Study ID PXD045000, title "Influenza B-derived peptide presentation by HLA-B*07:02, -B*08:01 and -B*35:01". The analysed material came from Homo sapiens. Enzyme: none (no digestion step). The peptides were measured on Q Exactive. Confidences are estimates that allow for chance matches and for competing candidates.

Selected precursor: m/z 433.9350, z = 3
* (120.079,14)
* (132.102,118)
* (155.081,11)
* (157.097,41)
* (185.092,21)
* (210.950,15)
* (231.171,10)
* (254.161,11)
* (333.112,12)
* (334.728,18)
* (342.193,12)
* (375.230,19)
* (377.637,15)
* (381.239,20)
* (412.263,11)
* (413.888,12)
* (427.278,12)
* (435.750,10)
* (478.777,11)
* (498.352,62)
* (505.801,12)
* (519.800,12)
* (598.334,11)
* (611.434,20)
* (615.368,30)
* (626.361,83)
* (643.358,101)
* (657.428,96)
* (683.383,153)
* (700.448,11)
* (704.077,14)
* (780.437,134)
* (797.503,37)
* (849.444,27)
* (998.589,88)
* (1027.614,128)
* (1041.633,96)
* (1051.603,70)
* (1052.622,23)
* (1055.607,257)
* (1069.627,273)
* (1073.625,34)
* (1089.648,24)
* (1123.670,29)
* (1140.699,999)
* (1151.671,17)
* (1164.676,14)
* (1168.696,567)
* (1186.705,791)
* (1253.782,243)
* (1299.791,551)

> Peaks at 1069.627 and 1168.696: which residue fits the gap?
Gap of 99.069 observed, consistent with residue mass 99.068 for valine (V).

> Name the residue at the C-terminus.
Leucine or isoleucine, i.e. L/I.

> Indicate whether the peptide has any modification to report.
No modification to report.

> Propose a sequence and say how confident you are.
1) LPRFEARKAVL (confident, 99%)

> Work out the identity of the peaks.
[(120.079, "imm F"), (132.102, "y_1"), (231.171, "y_2"), (254.161, "internal PR"), (427.278, "internal ARKA"), (435.750, "b_7^2"), (643.358, "b_5"), (998.589, "b_8"), (1041.633, "a_9"), (1069.627, "b_9"), (1089.648, "y_9"), (1140.699, "a_10"), (1151.671, "b_10-NH3"), (1168.696, "b_10"), (1186.705, "y_10"), (1299.791, "precursor")]

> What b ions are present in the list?
b5, b7, b8, b9 and b10.

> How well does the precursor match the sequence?
+0.7 ppm, based on a calculated m/z of 433.9347.

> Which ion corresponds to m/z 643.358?
The peak at m/z 643.358 is b_5: the first 5 residues (LPRFE), charge 1+.